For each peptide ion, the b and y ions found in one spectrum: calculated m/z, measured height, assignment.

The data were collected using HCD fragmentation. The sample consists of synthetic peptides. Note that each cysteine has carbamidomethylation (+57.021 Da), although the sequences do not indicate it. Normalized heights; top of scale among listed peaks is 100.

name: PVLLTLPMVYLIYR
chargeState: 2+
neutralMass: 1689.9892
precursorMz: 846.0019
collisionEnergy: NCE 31
mass: [175.119,197.128,310.213,423.297,826.482,1054.575,1167.659,1268.707,1381.791]
ab: [20.3,51.5,52.1,8.0,6.2,100.0,8.0,32.3,8.3]
ion: ["y1","b2","b3","b4","y6","y8","y9","y10","y11"]

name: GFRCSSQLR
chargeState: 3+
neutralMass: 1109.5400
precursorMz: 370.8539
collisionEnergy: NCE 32
mass: [144.605,175.119,181.103,205.097,208.634,252.150,261.118,288.203,304.634,361.198,416.262,453.732,503.294,521.229,527.267,590.326,608.261,695.293,750.356,823.352]
ab: [0.8,100.0,3.4,7.1,0.5,0.6,1.2,86.9,1.1,34.5,81.2,62.0,52.2,10.4,11.2,10.8,8.9,4.6,7.5,0.7]
ion: ["y2²⁺","y1","b3²⁺","b2","y3²⁺","y4²⁺","b4²⁺","y2","b5²⁺","b3","y3","y7²⁺","y4","b4","y8²⁺","y5","b5","b6","y6","b7"]

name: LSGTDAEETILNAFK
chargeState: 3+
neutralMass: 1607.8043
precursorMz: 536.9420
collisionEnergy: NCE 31
mass: [147.113,201.123,258.145,294.181,296.676,365.218,474.219,479.261,545.257,592.345,674.299,705.429,806.477,904.389,935.520,1064.562]
ab: [13.0,9.1,1.3,35.8,2.7,12.4,5.1,40.4,4.9,100.0,1.9,33.9,33.0,2.1,15.9,3.3]
ion: ["y1","b2","b3","y2","y5²⁺","y3","b5","y4","b6","y5","b7","y6","y7","b9","y8","y9"]